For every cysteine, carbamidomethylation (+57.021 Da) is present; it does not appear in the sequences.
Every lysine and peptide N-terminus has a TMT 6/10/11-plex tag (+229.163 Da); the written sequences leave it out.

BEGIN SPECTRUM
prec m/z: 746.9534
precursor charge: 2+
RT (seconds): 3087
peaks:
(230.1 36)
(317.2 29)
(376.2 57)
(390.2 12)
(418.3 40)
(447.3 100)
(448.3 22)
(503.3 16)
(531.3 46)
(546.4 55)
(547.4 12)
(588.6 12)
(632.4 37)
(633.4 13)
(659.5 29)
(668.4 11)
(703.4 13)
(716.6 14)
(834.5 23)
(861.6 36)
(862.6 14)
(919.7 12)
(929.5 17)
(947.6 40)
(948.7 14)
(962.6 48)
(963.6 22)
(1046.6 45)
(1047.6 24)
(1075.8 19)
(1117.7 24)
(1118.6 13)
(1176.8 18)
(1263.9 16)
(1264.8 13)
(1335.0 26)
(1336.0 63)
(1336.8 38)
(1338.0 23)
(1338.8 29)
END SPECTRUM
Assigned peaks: b1 317.2; y1 376.2; a2 390.2; b2 418.3; y2 447.3; y2 iso1 448.3; a3 503.3; b3 531.3; y3 546.4; y3 iso1 547.4; b4 632.4; b4 iso1 633.4; y4 659.5; b6 834.5; y6 861.6; y6 iso1 862.6; b7-H2O 929.5; b7 947.6; b7 iso1 948.7; y7 962.6; y7 iso1 963.6; b8 1046.6; b8 iso1 1047.6; y8 1075.8; b9 1117.7; b9 iso1 1118.6; y9 1176.8
What it could be:
1. STLTDSLVAK: 99%
Modifications: only the fixed ones; Formula: C60[13C]8H119N13[15N]2O21; Monoisotopic mass: 1491.8914 Da; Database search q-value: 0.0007; Protein: Tr-type G domain-containing protein (PECAL_5P09360, A0A8J2X5M9); Taxon: Pelagomonas calceolata

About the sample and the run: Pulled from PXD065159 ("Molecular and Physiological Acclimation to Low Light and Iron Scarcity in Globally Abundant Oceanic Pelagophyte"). Organism(s): Pelagomonas calceolata. Experimental condition: strain: CCMP1756; material: cells; medium: Aquil synthetic seawater; mixed conditions: iron replete, deplete and resupply at high and low light, day and night, plus pooled reference; fraction: 3. The digest was prepared with trypsin. MS2 spectra: CID, acquired on LTQ Orbitrap Velos. The fragment scans are low resolution (about ±0.5 m/z).